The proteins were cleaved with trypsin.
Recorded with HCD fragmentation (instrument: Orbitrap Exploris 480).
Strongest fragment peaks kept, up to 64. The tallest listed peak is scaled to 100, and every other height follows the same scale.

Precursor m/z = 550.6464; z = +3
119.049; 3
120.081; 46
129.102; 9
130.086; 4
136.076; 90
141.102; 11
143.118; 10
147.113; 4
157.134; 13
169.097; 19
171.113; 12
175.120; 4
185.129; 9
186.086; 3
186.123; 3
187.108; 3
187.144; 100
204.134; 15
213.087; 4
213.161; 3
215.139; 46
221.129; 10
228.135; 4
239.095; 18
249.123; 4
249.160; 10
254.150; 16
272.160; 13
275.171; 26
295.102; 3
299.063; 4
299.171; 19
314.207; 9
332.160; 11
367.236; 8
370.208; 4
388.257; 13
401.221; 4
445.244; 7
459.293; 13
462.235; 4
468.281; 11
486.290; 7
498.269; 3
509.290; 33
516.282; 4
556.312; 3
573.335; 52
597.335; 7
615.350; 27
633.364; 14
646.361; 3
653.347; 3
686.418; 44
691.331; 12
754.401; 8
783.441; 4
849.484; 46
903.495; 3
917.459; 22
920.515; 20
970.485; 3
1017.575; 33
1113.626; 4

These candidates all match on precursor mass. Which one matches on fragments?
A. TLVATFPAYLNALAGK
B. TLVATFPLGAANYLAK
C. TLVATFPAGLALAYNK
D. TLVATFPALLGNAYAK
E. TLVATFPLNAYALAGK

Pick A, TLVATFPAYLNALAGK. Compare the matched b and y ions: 15 for A, 8 for B, 9 for C, 9 for D and 12 for E.

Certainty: 99%
Assignments: imm. F at 120.081, y1-H2O at 129.102, y1-NH3 at 130.086, imm. Y at 136.076, int. PA-CO at 141.102, int. VA-CO at 143.118, y1 at 147.113, int. AL-CO at 157.134, int. PA at 169.097, int. VA at 171.113, int. AL at 185.129, int. NA at 186.086, y2-H2O at 186.123, y2-NH3 at 187.108, a2 at 187.144, y2 at 204.134, int. LV at 213.161, b2 at 215.139, int. TF-CO at 221.129, int. LN at 228.135, int. TF at 249.123, int. VAT-H2O at 254.150, int. VAT at 272.160, y3 at 275.171, int. LNA at 299.171, b3 at 314.207, int. PAY at 332.160, b4-H2O at 367.236, int. NALA at 370.208, y4 at 388.257, int. PAYL at 445.244, y5 at 459.293, int. AYLN at 462.235, b5-H2O at 468.281, b5 at 486.290, y10²⁺ at 509.290, y6-NH3 at 556.312, y6 at 573.335, b6-H2O at 615.350, b6 at 633.364, y7 at 686.418, b8-H2O at 783.441, y8 at 849.484, y9-NH3 at 903.495, y9 at 920.515, y10 at 1017.575